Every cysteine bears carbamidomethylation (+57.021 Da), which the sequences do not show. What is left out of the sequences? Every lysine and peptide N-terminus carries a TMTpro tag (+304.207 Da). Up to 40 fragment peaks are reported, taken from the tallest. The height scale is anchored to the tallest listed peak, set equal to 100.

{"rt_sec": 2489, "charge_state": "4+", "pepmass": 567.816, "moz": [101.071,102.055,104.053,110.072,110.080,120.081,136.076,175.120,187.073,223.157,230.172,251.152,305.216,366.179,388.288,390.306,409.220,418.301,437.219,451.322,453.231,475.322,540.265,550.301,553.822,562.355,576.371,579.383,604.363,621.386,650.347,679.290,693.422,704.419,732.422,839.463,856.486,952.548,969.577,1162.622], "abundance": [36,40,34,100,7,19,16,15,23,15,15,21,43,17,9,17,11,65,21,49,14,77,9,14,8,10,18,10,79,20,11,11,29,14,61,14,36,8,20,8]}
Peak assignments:
* 451.322 = y1
* 579.383 = y2
* 693.422 = y3
* 856.486 = y4
* 969.577 = y5
* 553.822 = y6(2+)
* 418.301 = b1
* 475.322 = b2
* 604.363 = b3
* 732.422 = b4
* 1162.622 = b8
* 650.347 = b9(2+)
* 562.355 = y2-NH3
* 839.463 = y4-NH3
* 952.548 = y5-NH3
* 390.306 = a1
* 576.371 = a3
* 187.073 = GE internal
* 223.157 = LH-CO internal
* 251.152 = LH internal
* 366.179 = DLH internal
* 437.219 = ADLH internal
* 101.071 = immonium Q
* 102.055 = immonium E
* 104.053 = immonium M
* 110.072 = immonium H
* 136.076 = immonium Y
* 305.216 = intact tag
Hits:
#1 LGEQMADLHLYNQK (confident, 99%)
Modifications: only the fixed ones
Elemental formula: C88[13C]14H164N22[15N]4O29S
Share of listed intensity explained: 85%
Bond coverage: 10 of 13
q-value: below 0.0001
Precursor neutral mass: 2267.235 Da

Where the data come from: Sampled organism(s): Mus musculus. Experimental condition: material: medial prefrontal cortex. Proteins were digested with trypsin. Spectra were acquired on Orbitrap Fusion Lumos.